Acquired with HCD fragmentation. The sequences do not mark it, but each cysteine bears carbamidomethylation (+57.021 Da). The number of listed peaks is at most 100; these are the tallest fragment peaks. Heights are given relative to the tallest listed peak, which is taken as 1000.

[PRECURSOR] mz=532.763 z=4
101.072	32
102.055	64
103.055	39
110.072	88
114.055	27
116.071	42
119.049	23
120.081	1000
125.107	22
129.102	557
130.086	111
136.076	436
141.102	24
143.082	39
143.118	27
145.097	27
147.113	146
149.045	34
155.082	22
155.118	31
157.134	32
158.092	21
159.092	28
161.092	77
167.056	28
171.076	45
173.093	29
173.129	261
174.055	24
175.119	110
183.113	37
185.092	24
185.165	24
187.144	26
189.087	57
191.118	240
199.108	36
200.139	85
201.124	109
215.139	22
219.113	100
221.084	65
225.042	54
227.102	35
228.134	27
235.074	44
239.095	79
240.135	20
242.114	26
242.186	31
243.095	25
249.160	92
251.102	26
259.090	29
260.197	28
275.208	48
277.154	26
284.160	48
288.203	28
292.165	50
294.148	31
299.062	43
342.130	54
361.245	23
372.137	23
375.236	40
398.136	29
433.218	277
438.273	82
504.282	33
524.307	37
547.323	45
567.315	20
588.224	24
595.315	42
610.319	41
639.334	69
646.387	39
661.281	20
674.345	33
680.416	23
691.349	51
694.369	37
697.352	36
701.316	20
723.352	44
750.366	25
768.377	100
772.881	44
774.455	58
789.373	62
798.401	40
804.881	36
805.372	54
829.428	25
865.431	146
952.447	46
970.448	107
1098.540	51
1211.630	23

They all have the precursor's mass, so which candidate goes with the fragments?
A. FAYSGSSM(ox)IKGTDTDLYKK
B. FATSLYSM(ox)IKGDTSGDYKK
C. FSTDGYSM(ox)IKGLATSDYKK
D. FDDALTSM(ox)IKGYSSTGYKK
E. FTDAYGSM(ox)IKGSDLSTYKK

B, sequence FATSLYSM(ox)IKGDTSGDYKK. Count of matched b and y ions: 4 for A, 13 for B, 4 for C, 3 for D and 3 for E.

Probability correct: 99%
Ions assigned: 120.081 is immonium F, 129.102 is y1-H2O, 136.076 is immonium Y, 191.118 is a2, 147.113 is y1, 130.086 is y1-NH3, 970.448 is y9, 219.113 is b2, 438.273 is y3, 691.349 is y13-CH4SO^2+, 1098.540 is y10, 292.165 is a3, 275.208 is y2, 952.447 is y9-H2O, 723.352 is y13^2+, 772.881 is y14-CH4SO^2+, 610.319 is y5, 798.401 is y7, 804.881 is y14^2+, 697.352 is y6, 398.136 is internal YSM(ox), 277.154 is y4^2+, 1211.630 is y11